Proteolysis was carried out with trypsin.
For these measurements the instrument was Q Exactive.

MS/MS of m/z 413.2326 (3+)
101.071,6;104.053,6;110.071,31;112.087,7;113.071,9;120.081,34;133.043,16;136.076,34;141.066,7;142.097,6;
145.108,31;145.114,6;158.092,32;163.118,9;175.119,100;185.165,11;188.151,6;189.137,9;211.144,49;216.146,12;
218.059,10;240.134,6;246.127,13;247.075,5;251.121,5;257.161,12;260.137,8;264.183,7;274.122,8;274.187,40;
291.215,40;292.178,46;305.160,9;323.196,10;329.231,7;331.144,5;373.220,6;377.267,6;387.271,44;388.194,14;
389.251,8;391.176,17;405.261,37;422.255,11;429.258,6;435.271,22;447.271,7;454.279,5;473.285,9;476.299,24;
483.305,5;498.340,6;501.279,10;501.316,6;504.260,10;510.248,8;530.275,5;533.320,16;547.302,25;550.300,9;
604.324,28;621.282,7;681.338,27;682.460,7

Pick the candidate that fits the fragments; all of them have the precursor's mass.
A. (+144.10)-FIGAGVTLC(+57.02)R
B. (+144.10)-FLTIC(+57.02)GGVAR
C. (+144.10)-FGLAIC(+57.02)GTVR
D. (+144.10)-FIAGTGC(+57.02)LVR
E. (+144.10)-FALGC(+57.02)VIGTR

The answer is D, (+144.10)-FIAGTGC(+57.02)LVR. Compare the matched b and y ions: 4 for A, 3 for B, 4 for C, 9 for D and 4 for E.

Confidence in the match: confident, 99%
Assignments: 175.119 is y1; 292.178 is b1; 387.271 is y3; 274.187 is y2; 405.261 is b2; 120.081 is imm F; 158.092 is y1-NH3; 145.108 is whole tag; 604.324 is y5; 547.302 is y4; 476.299 is b3; 533.320 is b4; 133.043 is imm C(cam); 246.127 is internal-C(+57.02)L-CO; 257.161 is y2-NH3; 218.059 is internal-GC(+57.02); 274.122 is internal-C(+57.02)L; 264.183 is a1; 112.087 is imm R-NH3; 377.267 is a2; 331.144 is internal-GC(+57.02)L; 530.275 is y4-NH3